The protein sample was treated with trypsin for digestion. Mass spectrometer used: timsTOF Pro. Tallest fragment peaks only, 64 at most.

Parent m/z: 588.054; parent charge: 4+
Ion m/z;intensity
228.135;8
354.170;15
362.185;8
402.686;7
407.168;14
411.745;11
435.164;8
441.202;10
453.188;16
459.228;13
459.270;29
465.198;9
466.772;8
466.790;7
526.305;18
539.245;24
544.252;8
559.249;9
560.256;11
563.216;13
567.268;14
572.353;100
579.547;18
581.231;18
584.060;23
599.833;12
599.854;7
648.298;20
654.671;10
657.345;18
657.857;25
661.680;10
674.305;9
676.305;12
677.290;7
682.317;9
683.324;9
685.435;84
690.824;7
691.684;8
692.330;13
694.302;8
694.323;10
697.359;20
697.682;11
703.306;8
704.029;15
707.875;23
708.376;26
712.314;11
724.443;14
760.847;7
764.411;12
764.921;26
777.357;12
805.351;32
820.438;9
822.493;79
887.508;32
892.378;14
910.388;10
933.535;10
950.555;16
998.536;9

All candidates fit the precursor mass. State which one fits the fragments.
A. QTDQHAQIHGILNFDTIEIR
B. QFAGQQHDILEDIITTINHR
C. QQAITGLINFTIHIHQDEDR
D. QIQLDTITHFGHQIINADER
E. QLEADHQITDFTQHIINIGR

Result: E, QLEADHQITDFTQHIINIGR. b and y ions with a match: 0 for A, 0 for B, 0 for C, 0 for D and 12 for E.

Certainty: firm, 99%
Ion assignments:
m/z 228.135: internal IN
m/z 354.170: b(3)-NH3+
m/z 402.686: b(7)-H2O++
m/z 411.745: y(7)++
m/z 459.228: b(8)-H2O++
m/z 459.270: y(4)+
m/z 465.198: internal TDFT
m/z 526.305: y(9)++
m/z 539.245: b(5)-H2O+
m/z 567.268: b(10)-H2O++
m/z 572.353: y(5)+
m/z 599.833: y(10)++
m/z 657.345: y(11)++
m/z 676.305: b(6)-H2O+
m/z 677.290: b(6)-NH3+
m/z 685.435: y(6)+
m/z 694.323: b(6)+
m/z 707.875: y(12)++
m/z 708.376: y(12)++ iso1
m/z 764.411: y(13)++
m/z 805.351: b(7)-NH3+
m/z 822.493: y(7)+
m/z 933.535: y(8)-NH3+
m/z 950.555: y(8)+